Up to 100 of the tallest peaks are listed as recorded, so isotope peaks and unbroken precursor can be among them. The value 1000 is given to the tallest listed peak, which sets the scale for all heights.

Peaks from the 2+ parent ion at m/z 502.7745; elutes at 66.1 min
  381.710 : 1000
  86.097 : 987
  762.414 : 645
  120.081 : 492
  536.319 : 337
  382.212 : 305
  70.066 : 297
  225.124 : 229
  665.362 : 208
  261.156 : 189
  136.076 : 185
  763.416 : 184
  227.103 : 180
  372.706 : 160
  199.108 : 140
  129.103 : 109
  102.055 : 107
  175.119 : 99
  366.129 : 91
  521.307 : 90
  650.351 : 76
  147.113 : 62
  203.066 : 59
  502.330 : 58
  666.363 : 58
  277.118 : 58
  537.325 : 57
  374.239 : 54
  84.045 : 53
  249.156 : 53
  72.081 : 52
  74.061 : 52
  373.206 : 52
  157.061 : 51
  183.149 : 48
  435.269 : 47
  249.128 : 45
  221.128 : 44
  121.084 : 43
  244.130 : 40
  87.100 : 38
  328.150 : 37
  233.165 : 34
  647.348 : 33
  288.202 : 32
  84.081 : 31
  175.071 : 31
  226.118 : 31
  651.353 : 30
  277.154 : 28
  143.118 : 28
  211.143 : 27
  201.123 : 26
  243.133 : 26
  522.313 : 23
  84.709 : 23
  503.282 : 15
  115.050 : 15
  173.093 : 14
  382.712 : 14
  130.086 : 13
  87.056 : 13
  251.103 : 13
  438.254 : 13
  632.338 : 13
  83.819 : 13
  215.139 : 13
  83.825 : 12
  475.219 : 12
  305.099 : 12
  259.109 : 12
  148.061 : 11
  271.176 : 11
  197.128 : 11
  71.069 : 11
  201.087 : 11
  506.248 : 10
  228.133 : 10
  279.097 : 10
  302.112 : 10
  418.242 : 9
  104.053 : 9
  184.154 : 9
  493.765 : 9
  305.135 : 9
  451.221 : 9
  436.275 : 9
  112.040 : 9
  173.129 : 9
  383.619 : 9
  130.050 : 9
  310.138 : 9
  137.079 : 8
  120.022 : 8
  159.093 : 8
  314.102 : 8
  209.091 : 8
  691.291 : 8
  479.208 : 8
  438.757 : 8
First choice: [Acetyl]-SLPETFIR
Probability: 99%
Calculated mass: 1003.5338 Da
Share of listed intensity explained: 76%
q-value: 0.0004
Organism: Psylliodes chrysocephalus
Observed mass: 1003.534 Da
Residues whose order the peaks leave open: none
Assignments: immonium P at 70.07 | immonium P iso1 at 71.07 | immonium T at 74.06 | immonium E-H2O at 84.05 | immonium L/I at 86.10 | immonium L/I iso1 at 87.10 | a1+ at 102.06 | immonium F at 120.08 | immonium F iso1 at 121.08 | b1+ at 130.05 | y1+ at 175.12 | int. LP-CO at 183.15 | int. LP-CO iso1 at 184.15 | int. PE-CO at 199.11 | int. PE-H2O at 209.09 | int. LP at 211.14 | a2+ at 215.14 | b2-H2O+ at 225.12 | int. PE at 227.10 | b2+ at 243.13 | y2-NH3+ at 271.18 | y2+ at 288.20 | int. PET-H2O at 310.14 | int. PET at 328.15 | y6-H2O++ at 372.71 | y6-H2O++ iso1 at 373.21 | y6++ at 381.71 | y6++ iso1 at 382.21 | y6++ iso2 at 382.71 | y3-NH3+ at 418.24 | y3+ at 435.27 | y3+ iso1 at 436.28 | y7++ at 438.25 | y7++ iso1 at 438.76 | b4-H2O+ at 451.22 | int. PETF at 475.22 | prec-H2O++ at 493.77 | y4+ at 536.32 | y4+ iso1 at 537.33 | y5-H2O+ at 647.35 | y5+ at 665.36 | y5+ iso1 at 666.36 | y6+ at 762.41 | y6+ iso1 at 763.42

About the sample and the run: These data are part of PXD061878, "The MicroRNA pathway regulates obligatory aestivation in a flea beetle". Origin (species): Psylliodes chrysocephalus. Sample details: material: whole body, adult females (pool of 4). The sample was digested using trypsin. The instrument in this experiment was Q Exactive; ions were fragmented by HCD.